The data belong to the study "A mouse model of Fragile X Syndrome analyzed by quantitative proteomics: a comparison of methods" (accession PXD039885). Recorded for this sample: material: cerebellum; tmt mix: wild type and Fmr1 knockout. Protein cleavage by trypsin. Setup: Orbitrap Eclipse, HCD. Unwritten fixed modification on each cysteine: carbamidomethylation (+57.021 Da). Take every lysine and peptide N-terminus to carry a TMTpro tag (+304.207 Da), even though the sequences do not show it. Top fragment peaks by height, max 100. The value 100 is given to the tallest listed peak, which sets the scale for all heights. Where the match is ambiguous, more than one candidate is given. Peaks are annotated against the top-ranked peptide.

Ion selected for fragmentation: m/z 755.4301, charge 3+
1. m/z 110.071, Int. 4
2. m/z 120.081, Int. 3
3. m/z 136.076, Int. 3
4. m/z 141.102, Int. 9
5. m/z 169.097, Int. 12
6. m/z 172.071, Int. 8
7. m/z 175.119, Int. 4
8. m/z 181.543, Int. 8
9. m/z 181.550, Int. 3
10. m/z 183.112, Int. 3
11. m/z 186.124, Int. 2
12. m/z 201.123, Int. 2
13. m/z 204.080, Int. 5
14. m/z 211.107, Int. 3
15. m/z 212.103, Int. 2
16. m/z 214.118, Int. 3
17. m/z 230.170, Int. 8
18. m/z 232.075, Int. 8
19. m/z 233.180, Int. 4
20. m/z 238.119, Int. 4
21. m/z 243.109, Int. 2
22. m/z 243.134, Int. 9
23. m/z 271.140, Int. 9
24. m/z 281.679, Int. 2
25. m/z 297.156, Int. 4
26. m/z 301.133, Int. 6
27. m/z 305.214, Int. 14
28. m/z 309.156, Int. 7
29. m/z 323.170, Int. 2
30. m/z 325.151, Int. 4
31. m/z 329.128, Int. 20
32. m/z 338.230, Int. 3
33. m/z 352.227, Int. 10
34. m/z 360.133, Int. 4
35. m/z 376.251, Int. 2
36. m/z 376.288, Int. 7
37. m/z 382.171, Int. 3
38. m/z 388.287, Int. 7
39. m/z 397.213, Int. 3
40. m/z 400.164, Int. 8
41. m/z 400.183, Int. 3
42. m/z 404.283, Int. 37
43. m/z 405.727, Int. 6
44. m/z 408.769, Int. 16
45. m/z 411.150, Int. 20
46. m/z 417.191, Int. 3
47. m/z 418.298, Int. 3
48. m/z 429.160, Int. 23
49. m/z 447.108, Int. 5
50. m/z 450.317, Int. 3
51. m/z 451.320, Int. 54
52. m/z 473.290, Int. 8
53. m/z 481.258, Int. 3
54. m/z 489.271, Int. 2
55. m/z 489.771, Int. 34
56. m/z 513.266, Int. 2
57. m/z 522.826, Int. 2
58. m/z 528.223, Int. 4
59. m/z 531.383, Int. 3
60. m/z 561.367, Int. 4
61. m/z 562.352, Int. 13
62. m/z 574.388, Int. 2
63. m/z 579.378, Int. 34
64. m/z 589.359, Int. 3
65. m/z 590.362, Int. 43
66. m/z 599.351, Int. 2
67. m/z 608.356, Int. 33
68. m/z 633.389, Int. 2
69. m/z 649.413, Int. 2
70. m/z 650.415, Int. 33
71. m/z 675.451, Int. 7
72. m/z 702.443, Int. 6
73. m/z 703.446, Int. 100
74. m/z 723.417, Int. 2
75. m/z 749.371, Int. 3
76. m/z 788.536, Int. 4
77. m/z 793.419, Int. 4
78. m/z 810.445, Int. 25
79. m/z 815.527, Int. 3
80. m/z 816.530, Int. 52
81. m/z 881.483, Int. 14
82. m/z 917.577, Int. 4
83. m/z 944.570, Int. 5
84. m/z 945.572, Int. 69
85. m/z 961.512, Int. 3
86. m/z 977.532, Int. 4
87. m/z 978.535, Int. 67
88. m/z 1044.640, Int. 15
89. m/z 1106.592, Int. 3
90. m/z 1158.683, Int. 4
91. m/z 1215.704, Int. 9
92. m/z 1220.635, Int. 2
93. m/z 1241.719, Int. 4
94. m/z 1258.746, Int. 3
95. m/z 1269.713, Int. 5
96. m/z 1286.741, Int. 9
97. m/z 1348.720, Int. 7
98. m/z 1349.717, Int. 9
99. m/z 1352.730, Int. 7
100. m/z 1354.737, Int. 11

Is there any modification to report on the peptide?
None.

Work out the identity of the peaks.
y1 451.320 | y2 579.378 | y3 650.415 | y4 810.445 | y4 2+ 405.727 | y5 881.483 | y6 978.535 | y6 2+ 489.771 | y8 1106.592 | y9 1220.635 | b1 404.283 | b2 590.362 | b3 703.446 | b4 816.530 | b5 945.572 | b6 1044.640 | b7 1158.683 | b8 1215.704 | b9 1286.741 | y2-H2O 561.367 | y2-NH3 562.352 | y2-NH3 2+ 281.679 | y3-NH3 633.389 | y4-NH3 793.419 | y4-NH3 2+ 397.213 | y6-NH3 961.512 | y6-NH3 2+ 481.258 | b9-NH3 1269.713 | a1 376.288 | a3 675.451 | a4 788.536 | a5 917.577 | a9 1258.746 | AP-CO internal 141.102 | AP internal 169.097 | NG internal 172.071 | VN-CO internal 186.124 | AC-CO internal 204.080 | VN internal 214.118 | AC internal 232.075 | NGA internal 243.109 | IE internal 243.134 | VNG internal 271.140 | GAPA internal 297.156 | PAC internal 329.128 | CAQ internal 360.133 | APAC internal 400.164 | EVNG internal 400.183 | PACAQ internal 528.223 | whole tag 305.214

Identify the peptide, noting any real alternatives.
VWLIEVNGAPACAQK
Posterior probability: 99%

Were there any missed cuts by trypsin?
No, none.